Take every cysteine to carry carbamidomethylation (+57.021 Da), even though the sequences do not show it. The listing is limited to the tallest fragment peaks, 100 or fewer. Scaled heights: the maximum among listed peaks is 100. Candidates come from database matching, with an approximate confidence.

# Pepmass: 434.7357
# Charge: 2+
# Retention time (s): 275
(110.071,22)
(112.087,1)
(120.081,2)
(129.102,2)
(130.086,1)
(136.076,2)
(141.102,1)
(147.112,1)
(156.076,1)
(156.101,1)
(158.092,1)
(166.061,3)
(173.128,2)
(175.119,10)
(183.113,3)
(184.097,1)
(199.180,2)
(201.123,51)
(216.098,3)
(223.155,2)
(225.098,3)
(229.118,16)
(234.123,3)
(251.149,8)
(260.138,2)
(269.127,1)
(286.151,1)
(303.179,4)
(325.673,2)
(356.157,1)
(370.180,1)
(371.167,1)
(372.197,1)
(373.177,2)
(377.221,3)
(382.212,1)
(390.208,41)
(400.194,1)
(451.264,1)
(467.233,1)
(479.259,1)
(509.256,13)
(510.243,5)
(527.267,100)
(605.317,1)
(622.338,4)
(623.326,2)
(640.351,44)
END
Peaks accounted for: 175.119 is y1 +R | 303.179 is y2 +Q | 390.208 is y3 +S | 527.267 is y4 +H | 640.351 is y5 +L | 377.221 is y6++ +L | 229.118 is b2 +DL | 479.259 is b4 +LH | 158.092 is y1-NH3 | 286.151 is y2-NH3 | 372.197 is y3-H2O | 509.256 is y4-H2O | 510.243 is y4-NH3 | 622.338 is y5-H2O | 623.326 is y5-NH3 | 201.123 is a2 | 451.264 is a4 | 216.098 is internal SQ | 223.155 is internal LH-CO | 225.098 is internal HS | 251.149 is internal LH | 110.071 is immonium H | 112.087 is immonium R-NH3
Suggested sequence: DLLHSQR (prob. 0.99)
PTMs: none; Elemental formula: C36H61N13O12; Calculated monoisotopic mass: 867.4563 Da; Explained intensity: 89%; Bond coverage: 6 of 6; Neutral mass: 867.457 Da; Residues whose order the peaks leave open: none

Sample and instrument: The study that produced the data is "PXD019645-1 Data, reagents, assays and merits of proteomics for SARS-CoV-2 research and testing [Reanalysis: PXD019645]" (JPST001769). Proteolysis: trypsin. Note that the instrument was Orbitrap Fusion Lumos.